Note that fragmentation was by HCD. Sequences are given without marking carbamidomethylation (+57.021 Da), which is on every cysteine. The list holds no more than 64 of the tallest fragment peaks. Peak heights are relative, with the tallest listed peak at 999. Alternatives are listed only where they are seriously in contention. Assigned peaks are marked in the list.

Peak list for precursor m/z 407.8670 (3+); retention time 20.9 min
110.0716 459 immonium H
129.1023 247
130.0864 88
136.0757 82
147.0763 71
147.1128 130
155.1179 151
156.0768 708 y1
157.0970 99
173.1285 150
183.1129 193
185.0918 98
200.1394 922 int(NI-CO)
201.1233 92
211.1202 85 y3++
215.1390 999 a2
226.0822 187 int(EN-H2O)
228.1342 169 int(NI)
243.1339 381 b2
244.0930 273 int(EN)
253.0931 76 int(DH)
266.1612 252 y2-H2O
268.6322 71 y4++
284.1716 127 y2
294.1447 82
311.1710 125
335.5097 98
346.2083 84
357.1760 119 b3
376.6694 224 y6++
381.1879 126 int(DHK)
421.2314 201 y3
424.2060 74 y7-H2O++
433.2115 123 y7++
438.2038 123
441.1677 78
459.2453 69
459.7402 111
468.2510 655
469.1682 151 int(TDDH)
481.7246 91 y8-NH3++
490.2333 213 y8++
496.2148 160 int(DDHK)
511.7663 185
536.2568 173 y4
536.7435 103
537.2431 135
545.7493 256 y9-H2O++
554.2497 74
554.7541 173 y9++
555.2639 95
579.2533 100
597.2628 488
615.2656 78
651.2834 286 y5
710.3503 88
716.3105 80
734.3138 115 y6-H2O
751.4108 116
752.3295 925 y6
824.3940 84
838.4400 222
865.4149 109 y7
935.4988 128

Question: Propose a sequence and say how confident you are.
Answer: LENITDDHKH
Conf.: 99%

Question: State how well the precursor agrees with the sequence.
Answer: We calculate m/z 407.8668, so the error is +0.5 ppm.